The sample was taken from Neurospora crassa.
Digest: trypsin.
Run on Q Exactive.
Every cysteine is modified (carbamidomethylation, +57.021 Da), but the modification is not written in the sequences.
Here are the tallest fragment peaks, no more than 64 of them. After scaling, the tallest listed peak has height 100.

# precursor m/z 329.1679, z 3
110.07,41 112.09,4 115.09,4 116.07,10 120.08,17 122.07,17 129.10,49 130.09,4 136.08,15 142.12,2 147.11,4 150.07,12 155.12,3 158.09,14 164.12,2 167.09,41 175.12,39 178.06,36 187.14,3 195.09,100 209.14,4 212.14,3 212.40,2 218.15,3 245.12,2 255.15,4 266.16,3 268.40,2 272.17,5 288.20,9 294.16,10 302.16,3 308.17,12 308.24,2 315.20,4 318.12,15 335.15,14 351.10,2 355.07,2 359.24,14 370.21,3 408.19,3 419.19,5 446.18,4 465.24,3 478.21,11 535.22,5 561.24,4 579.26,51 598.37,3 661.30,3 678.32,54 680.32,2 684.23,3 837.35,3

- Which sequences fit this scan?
  - IGHVTE(me)CR: high, 90%

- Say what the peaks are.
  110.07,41[immonium H] 112.09,4[immonium R-NH3] 115.09,4[?] 116.07,10[?] 120.08,17[?] 122.07,17[?] 129.10,49[?] 130.09,4[?] 136.08,15[?] 142.12,2[?] 147.11,4[?] 150.07,12[?] 155.12,3[?] 158.09,14[y1-NH3] 164.12,2[?] 167.09,41[?] 175.12,39[y1] 178.06,36[?] 187.14,3[?] 195.09,100[?] 209.14,4[?] 212.14,3[?] 212.40,2[?] 218.15,3[?] 245.12,2[?] 255.15,4[?] 266.16,3[?] 268.40,2[?] 272.17,5[?] 288.20,9[?] 294.16,10[GHV internal] 302.16,3[?] 308.17,12[b3] 308.24,2[?] 315.20,4[?] 318.12,15[y2-NH3] 335.15,14[y2] 351.10,2[?] 355.07,2[?] 359.24,14[?] 370.21,3[?] 408.19,3[y6^2] 419.19,5[?] 446.18,4[?] 465.24,3[?] 478.21,11[y3] 535.22,5[?] 561.24,4[?] 579.26,51[y4] 598.37,3[?] 661.30,3[y5-NH3] 678.32,54[y5] 680.32,2[?] 684.23,3[?] 837.35,3[?]

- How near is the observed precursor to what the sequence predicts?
  Calc. m/z 329.1676, error +0.8 ppm.

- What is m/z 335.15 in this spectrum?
  m/z 335.15 corresponds to y2, i.e. the last 2 residues (CR), charge 1+.

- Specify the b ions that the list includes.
  b3.

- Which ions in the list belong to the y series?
  y1, y2, y3, y4, y5 and y6.